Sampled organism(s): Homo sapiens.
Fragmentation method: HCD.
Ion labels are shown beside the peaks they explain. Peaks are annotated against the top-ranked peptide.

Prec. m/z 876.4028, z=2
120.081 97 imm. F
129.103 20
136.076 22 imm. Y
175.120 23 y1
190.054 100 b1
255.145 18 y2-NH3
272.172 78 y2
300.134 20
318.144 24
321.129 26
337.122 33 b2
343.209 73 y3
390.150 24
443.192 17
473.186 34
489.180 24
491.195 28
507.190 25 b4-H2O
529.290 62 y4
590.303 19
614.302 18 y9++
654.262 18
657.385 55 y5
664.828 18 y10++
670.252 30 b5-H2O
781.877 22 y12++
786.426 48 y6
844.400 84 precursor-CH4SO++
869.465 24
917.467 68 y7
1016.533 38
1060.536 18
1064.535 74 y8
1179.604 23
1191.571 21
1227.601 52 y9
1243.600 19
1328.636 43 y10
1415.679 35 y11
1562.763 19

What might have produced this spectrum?
[+42.0106]-M[+15.9949]FSTYFMEKWAPR, very strong, 99%

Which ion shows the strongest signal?
Peak m/z 190.054 -> b1: the first residue (M), charge 1+.